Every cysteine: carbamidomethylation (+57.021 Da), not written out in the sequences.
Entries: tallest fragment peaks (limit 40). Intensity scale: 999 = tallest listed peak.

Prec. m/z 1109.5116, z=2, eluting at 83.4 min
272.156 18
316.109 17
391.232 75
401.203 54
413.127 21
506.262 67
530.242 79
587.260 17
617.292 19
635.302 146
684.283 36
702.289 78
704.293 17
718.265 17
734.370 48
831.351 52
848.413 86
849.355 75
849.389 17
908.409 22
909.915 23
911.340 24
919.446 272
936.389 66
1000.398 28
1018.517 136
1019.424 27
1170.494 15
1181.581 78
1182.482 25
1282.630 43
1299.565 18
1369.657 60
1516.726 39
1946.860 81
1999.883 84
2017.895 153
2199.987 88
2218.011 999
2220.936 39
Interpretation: SIAEEGDFSTYVANVEDPFK (high, 99%)
Matched intensity: 90%
Backbone bonds with an ion: 16 of 19
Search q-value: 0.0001
Marked peaks:
b3+: 272.156
y3+: 391.232
b4+: 401.203
y4+: 506.262
b5+: 530.242
b6+: 587.260
y5-H2O+: 617.292
y5+: 635.302
b7-H2O+: 684.283
b7+: 702.289
y6+: 734.370
b8-H2O+: 831.351
y7+: 848.413
b8+: 849.355
y8+: 919.446
b9+: 936.389
y9+: 1018.517
b10-H2O+: 1019.424
y10+: 1181.581
b11-H2O+: 1182.482
y11+: 1282.630
b12+: 1299.565
y12+: 1369.657
y13+: 1516.726
y17+: 1946.860
y18-H2O+: 1999.883
y18+: 2017.895
prec+: 2218.011

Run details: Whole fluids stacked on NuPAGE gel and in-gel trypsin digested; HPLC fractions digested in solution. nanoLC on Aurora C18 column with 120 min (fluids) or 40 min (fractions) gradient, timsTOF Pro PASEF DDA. Protease: trypsin. Measured on timsTOF Pro.